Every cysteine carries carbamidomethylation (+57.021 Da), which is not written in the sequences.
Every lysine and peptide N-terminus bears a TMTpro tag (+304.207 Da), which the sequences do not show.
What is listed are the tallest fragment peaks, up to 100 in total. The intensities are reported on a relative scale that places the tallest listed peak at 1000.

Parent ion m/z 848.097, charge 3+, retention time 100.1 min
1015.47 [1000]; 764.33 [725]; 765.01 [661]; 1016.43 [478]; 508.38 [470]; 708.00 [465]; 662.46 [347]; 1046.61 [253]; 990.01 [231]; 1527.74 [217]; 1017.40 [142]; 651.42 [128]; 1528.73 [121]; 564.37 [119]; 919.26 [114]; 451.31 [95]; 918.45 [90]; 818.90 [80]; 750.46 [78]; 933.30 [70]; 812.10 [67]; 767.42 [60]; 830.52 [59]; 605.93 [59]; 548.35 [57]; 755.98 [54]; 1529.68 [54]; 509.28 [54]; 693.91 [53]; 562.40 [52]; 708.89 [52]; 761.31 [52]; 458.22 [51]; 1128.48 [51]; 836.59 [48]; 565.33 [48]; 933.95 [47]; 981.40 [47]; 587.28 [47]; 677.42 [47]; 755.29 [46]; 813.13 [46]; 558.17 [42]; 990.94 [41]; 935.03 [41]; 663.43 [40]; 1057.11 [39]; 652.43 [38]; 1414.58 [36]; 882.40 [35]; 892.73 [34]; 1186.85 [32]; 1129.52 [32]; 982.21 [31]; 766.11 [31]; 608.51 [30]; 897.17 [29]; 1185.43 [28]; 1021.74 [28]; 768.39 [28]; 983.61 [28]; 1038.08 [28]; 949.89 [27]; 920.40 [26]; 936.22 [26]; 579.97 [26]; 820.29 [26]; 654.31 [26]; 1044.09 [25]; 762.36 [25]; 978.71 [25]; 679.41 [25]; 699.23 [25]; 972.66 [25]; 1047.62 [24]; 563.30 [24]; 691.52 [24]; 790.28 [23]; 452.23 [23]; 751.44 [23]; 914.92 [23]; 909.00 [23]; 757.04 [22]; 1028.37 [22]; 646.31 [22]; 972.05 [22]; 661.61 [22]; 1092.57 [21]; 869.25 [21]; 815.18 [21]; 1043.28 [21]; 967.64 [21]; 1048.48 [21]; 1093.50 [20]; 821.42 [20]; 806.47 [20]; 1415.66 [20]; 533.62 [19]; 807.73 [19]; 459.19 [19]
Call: MAFLDTTGCLIPPAYEPWR
How sure: 0.99
Modifications: only the fixed ones | Molecular formula: C111[13C]7H177N25[15N]2O31S2 | Calculated monoisotopic mass: 2541.2721 Da | Bond coverage: 9 of 18 | Protein: Syntaxin-binding protein 5 (STXBP5, Q5T5C0) | Residues the ladder does not order: M1-F3, T6-C9, P13-Y15, P17-R19
Peak assignments:
1015.47: y8
764.33: b11^2
1016.43: y8+i
508.38: y8^2
708.00: b10^2
1527.74: b11
651.42: b9^2
1528.73: b11+i
918.45: y7
767.42: b4
458.22: y3
1128.48: y9
587.28: y4
882.40: b5
1129.52: y9+i
768.39: b4+i
654.31: b3
459.19: y3+i

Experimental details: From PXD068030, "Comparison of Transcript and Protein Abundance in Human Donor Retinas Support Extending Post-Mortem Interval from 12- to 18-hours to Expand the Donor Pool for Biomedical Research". Species of origin: Homo sapiens. The digestion used trypsin. The mass spectrometer used was Orbitrap Eclipse, with CID as the fragmentation method. Fragments were measured at unit resolution, so match them within 0.5 m/z.